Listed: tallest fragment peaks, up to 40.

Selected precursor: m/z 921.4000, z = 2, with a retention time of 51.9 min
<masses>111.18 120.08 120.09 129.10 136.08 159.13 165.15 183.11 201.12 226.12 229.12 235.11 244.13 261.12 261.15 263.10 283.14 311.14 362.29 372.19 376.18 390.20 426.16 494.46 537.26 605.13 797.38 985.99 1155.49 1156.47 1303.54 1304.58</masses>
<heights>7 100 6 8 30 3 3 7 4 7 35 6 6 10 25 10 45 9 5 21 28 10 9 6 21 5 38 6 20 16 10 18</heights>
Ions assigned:
ion	m/z
imm. F	120.08
internal FY-CO	283.14
y6+	797.38
b2+	229.12
imm. Y	136.08
b3+	376.18
y2+	261.15
y4+	537.26
y3-H2O+	372.19
y9+	1156.47
y10+	1303.54
y3+	390.20
internal PY	261.12
internal DF	263.10
internal DFY	426.16
internal FY	311.14
y1-H2O+	129.10
internal DF-CO	235.11
y2-NH3+	244.13
a2+	201.12
Sequences that fit:
- IDFYFDEN[+0.9840]PYFENK: 70%
- IDFYFDENPYFENK isolated at M+1: 15%
Neutral mass: 1840.785 Da

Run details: In terms of species, the sample is from Homo sapiens. Protease: trypsin. Fragmentation was done with HCD.